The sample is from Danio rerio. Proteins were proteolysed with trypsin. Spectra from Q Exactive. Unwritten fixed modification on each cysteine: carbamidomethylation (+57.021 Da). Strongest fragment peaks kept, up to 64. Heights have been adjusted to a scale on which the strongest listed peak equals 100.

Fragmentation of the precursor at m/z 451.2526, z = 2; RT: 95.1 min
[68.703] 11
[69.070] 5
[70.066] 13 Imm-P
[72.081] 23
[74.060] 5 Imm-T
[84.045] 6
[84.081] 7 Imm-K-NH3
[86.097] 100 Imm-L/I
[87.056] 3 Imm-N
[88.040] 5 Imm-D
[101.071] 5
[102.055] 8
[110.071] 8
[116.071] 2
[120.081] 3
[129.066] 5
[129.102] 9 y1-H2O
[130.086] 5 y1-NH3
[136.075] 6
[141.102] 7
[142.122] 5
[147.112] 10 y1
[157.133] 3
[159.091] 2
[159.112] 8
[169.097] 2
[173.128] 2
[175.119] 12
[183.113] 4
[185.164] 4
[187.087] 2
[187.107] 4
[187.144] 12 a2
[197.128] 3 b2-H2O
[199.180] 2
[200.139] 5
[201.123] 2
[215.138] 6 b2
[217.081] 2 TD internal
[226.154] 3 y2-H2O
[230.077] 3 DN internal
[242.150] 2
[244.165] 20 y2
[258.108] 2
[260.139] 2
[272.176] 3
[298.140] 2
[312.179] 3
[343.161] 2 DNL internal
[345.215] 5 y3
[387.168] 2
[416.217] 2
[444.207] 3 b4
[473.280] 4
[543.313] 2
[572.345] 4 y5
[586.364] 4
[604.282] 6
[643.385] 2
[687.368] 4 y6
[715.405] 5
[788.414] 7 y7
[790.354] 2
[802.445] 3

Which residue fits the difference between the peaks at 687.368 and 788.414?
The observed gap, 101.046, agrees with the residue mass of threonine (T), 101.048.

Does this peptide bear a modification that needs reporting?
No, none.

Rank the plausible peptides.
ITDNLTPK, 0.99

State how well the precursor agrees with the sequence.
The mass error is -1.1 ppm, as the calculated m/z is 451.2531.

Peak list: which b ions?
b2 and b4.